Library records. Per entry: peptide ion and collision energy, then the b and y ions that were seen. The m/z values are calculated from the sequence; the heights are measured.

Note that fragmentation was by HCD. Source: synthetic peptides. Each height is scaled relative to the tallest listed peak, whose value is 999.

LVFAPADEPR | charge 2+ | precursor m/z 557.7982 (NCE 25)
213.160 450 b2
272.172 60 y2
342.669 599 y6^2
360.228 300 b3
378.188 50 y7^2
401.214 50 y3
431.265 140 b4
451.722 70 y8^2
501.256 20 y9^2
516.241 20 y4
587.278 30 y5
684.331 999 y6
755.368 250 y7
902.437 759 y8
1001.505 20 y9

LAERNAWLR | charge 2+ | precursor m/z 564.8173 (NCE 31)
175.119 999 y1
185.128 160 b2
288.203 80 y2
408.235 440 y6^2
421.219 60 b7^2
470.272 90 b4
474.282 90 y3
508.275 160 y8^2
545.319 160 y4
655.352 200 b6
659.362 290 y5
841.432 529 b7
954.516 539 b8

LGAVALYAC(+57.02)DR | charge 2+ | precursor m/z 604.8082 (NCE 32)
171.113 500 b2
175.119 190 y1
242.150 819 b3
290.146 30 y2
341.218 90 b4
342.642 10 y5^2
412.255 130 b5
450.177 90 y3
521.214 330 y4
525.340 30 b6
684.277 759 y5
797.361 599 y6
868.398 999 y7
967.467 170 y8
1038.504 50 y9
1095.525 130 y10

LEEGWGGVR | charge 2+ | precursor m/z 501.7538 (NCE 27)
175.119 40 y1
243.134 509 b2
287.658 20 y5^2
331.209 50 y3
372.177 60 b3
380.690 10 y7^2
388.230 250 y4
429.198 20 b4
445.212 10 y8^2
574.310 100 y5
615.277 10 b5
631.331 370 y6
760.374 999 y7
889.416 230 y8

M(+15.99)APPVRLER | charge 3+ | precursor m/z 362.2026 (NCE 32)
175.119 300 y1
219.080 40 b2
287.177 10 y4^2
304.162 30 y2
336.711 20 y5^2
385.238 839 y6^2
417.246 100 y3
433.764 999 y7^2
469.283 140 y8^2
769.468 50 y6

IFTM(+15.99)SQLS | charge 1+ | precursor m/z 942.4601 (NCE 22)
347.193 20 y3
434.225 30 y4
509.243 110 b4
581.260 80 y5
596.275 80 b5
682.308 250 y6
724.333 579 b6
837.417 999 b7

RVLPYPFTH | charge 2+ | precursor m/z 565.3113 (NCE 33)
156.077 999 y1
233.660 20 b4^2
256.177 20 b2
257.124 360 y2
363.719 50 b6^2
369.261 130 b3
404.193 30 y3
466.314 20 b4
487.777 20 b8^2
501.246 160 y4
629.377 629 b5
726.430 30 b6
761.362 50 y6
873.498 290 b7
973.514 10 y8
974.546 300 b8

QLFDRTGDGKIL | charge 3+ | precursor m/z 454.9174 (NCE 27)
132.102 558 y1
187.144 13 y3^2
242.150 130 b2
245.186 246 y2
430.253 195 y8^2
487.767 649 y9^2
545.329 65 y5
559.783 156 b10^2
561.301 999 y10^2
602.351 65 y6
616.325 169 b11^2
617.843 65 y11^2

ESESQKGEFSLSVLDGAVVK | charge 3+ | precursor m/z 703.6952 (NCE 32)
147.113 130 y1
173.128 100 y3^2
217.082 80 b2
246.181 180 y2
345.250 110 y3
346.124 10 b3
351.213 20 y7^2
400.747 10 y8^2
416.287 30 y4
473.308 320 y5
511.725 10 b9^2
555.241 30 b10^2
561.215 30 b5
588.335 529 y6
611.783 30 b11^2
655.299 40 b12^2
689.310 10 b6
701.419 999 y7
746.332 50 b7
774.935 10 y15^2
800.488 350 y8
875.374 130 b8
882.481 40 y17^2
887.520 739 y9
947.002 20 y18^2
1000.604 100 y10
1022.443 60 b9
1087.636 60 y11
1109.475 120 b10
1420.768 10 y14

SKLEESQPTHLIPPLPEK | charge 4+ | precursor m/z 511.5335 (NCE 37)
147.113 280 y1
187.108 60 y3^2
216.134 190 b2
276.155 120 y2
292.176 20 y5^2
329.218 80 b3
340.703 200 y6^2
373.208 999 y3
458.261 90 b4
486.292 70 y4
522.316 60 y9^2
569.280 320 b10^2
572.840 30 y10^2
583.345 170 y5
587.304 110 b5
621.366 70 y11^2
625.822 380 b11^2
674.336 150 b6
680.398 639 y6
682.364 210 b12^2
730.891 20 b13^2
793.482 70 y7
802.394 60 b7
906.566 50 y8
1000.495 70 b9
1137.553 20 b10